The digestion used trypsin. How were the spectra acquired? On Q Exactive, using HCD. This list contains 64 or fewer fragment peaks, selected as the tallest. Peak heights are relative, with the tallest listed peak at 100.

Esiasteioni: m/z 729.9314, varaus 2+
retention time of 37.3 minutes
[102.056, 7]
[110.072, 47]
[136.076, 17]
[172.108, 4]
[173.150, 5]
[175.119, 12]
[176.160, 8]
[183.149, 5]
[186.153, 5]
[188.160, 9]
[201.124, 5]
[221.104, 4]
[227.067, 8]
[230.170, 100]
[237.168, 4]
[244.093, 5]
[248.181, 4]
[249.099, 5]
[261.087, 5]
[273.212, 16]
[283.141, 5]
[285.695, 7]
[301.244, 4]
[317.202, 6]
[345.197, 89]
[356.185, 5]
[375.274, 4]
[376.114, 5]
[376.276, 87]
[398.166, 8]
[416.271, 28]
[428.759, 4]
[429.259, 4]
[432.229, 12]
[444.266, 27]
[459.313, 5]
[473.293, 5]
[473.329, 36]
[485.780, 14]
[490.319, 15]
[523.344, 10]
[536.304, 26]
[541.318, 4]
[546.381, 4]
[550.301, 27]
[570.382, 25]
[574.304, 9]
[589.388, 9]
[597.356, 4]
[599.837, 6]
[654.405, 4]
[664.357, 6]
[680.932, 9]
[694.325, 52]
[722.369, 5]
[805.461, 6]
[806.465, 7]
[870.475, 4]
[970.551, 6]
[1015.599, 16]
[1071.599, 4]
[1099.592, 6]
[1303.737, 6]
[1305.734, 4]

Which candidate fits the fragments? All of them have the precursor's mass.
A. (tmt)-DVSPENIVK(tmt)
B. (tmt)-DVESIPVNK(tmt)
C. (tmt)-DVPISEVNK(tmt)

Answer: C

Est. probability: 0.99
Marked peaks: imm(E) at 102.056; cleaved tag at 230.170; a1 at 317.202; b1 at 345.197; y1 at 376.276; a2 at 416.271; b2 at 444.266; y2-NH3 at 473.293; y2 at 490.319; b3 at 541.318; y3 at 589.388; b4 at 654.405; y5 at 805.461; b6 at 870.475; y7 at 1015.599